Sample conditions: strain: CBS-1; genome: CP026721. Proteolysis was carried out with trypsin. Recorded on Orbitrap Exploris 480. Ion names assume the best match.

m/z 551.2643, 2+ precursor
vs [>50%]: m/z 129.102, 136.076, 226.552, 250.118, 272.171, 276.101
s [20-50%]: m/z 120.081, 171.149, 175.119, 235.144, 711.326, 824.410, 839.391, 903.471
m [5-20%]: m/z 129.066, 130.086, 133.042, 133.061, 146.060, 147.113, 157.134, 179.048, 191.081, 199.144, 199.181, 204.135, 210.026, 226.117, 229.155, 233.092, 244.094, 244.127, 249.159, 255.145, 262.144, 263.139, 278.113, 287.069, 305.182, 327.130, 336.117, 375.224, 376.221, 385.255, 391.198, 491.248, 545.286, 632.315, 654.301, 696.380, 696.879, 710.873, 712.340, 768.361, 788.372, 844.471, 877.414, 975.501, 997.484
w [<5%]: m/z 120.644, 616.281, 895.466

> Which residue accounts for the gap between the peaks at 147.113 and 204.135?
The spacing comes out at 57.022. That corresponds to glycine (G), residue mass 57.021.

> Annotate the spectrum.
147.113 (y(1)), 204.135 (y(2)), 305.182 (y(3)), 376.221 (y(4)), 491.248 (y(5)), 654.301 (y(6)), 711.326 (y(7)), 824.410 (y(8)), 278.113 (b(2)), 391.198 (b(3)), 129.102 (y(1)-H2O), 130.086 (y(1)-NH3), 250.118 (a(2)), 336.117 (internal GYD), 136.076 (Y immonium)

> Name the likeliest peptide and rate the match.
NYLGYDATGK (very high)

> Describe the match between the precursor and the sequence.
The theoretical value, m/z 551.2642, yields a relative error of +0.2 ppm.

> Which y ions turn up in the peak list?
y1, y2, y3, y4, y5, y6, y7 and y8.

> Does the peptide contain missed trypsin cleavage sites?
Zero.